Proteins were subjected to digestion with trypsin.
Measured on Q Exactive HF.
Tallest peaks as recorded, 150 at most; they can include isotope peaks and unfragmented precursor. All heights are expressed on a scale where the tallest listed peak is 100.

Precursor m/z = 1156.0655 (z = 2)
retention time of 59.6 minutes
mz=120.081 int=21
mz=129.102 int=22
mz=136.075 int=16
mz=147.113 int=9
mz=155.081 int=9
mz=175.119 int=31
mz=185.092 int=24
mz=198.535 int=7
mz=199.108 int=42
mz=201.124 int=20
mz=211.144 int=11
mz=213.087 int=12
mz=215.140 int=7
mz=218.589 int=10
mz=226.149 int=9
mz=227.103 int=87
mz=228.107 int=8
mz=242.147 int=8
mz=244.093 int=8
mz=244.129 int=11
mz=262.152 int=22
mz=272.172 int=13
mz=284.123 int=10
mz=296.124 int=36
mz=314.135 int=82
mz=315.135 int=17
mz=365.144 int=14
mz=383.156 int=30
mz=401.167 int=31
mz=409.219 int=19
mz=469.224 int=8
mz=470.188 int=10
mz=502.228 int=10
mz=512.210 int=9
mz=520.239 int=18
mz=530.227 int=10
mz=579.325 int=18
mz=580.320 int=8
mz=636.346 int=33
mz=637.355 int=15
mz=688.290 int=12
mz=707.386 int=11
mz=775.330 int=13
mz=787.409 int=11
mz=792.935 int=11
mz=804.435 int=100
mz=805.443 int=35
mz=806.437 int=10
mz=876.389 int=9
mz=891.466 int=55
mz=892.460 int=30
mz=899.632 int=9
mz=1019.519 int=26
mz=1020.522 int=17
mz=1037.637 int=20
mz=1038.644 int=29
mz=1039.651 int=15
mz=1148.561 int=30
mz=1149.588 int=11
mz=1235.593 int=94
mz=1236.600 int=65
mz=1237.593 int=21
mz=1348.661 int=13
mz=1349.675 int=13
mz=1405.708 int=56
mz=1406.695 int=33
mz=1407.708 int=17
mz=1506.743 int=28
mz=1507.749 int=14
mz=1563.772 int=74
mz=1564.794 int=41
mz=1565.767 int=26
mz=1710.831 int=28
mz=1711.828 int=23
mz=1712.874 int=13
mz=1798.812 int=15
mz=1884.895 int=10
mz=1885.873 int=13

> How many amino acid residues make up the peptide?
The peptide is 23 residues long.

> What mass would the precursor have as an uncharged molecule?
2310.116 Da, obtained as 2 × (m/z − 1.00728).

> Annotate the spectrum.
175.119 is y1+; 262.152 is y2+; 409.219 is y3+; 579.325 is y5+; 636.346 is y6+; 707.386 is y7+; 804.435 is y8+; 891.466 is y9+; 1019.519 is y10+; 1148.561 is y11+; 1235.593 is y12+; 1348.661 is y13+; 1405.708 is y14+; 1506.743 is y15+; 1563.772 is y16+; 1710.831 is y17+; 1884.895 is y19+; 201.124 is b2+; 787.409 is y8-NH3+; 1885.873 is b20-NH3+; 185.092 is int. SP; 199.108 is int. PE-CO; 227.103 is int. PE; 296.124 is int. SPE-H2O; 314.135 is int. SPE; 401.167 is int. SPES; 120.081 is F immonium; 228.107 is int. PE M+1; 315.135 is int. SPE M+1; 637.355 is y6+ M+1; 805.443 is y8+ M+1; 1020.522 is y10+ M+1; 1236.600 is y12+ M+1; 1237.593 is y12+ M+2; 1349.675 is y13+ M+1; 1507.749 is y15+ M+1; 1711.828 is y17+ M+1

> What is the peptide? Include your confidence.
ISPESSFGTGISEQSPAGGLFSR
Certainty: confident

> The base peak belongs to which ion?
What appears at m/z 804.435 is y8+, namely the last 8 residues (PAGGLFSR), charge 1+.

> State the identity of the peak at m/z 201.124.
It is b2+ at m/z 201.124: the first 2 residues (IS), charge 1+.

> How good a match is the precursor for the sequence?
By calculation the m/z is 1156.0637, which means an error of +1.6 ppm.